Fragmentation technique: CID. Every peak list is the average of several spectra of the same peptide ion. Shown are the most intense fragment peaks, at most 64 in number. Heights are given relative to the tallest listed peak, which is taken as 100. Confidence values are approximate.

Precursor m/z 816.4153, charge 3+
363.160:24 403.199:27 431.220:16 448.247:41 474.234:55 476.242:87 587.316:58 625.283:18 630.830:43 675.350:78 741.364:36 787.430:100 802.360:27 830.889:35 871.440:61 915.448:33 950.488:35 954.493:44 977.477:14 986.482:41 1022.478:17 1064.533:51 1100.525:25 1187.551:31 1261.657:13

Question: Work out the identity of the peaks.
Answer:
403.199: y3
474.234: y4
587.316: y5
787.430: y7
950.488: y8
1064.533: y9
630.830: y11^2+
986.482: y18^2+
363.160: b4
476.242: b5
802.360: b8
915.448: b9
1100.525: b11
1187.551: b12
871.440: y16-H2O^2+
977.477: y18-H2O^2+
448.247: a5
625.283: internal-PDNIGQ

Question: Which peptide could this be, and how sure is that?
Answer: FSGALPDNIGQSPVNYLSLANNR
Confidence in the match: 0.99
Other contenders: nothing close

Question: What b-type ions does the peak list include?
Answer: b4, b5, b8, b9, b11 and b12.